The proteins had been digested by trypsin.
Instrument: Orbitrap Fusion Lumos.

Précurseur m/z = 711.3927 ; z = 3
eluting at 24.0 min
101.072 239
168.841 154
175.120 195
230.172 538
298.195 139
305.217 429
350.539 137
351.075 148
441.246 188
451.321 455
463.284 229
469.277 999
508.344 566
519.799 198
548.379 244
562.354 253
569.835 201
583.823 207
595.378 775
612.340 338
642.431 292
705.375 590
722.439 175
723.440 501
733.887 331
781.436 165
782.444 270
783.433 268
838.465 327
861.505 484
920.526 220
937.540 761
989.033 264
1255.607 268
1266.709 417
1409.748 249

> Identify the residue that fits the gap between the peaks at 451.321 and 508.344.
The spacing comes out at 57.023. That corresponds to glycine (G), residue mass 57.021.

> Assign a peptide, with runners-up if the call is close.
(+304.21)-RVVYDTQGADGASGK(+304.21)
Confidence in the match: confident

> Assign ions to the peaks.
101.072 = imm(Q); 298.195 = y(3)^2+; 305.217 = whole tag; 451.321 = y(1); 469.277 = b(5)^2+; 508.344 = y(2); 519.799 = b(6)^2+; 583.823 = b(7)^2+; 595.378 = y(3); 612.340 = b(8)^2+; 642.431 = b(3)-NH3; 705.375 = b(10)^2+; 723.440 = y(5); 733.887 = b(11)^2+; 838.465 = y(6); 920.526 = b(5)-NH3; 937.540 = b(5); 1409.748 = b(10)

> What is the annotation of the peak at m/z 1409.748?
Identity of m/z 1409.748: b(10) - the first 10 residues (RVVYDTQGAD), charge 1+.

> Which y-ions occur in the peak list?
y1, y2, y3, y5 and y6.

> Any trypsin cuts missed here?
1: after R1.

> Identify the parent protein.
Ras-related protein Rab-27B (Rab27b, Q99P58), residues 50 to 64.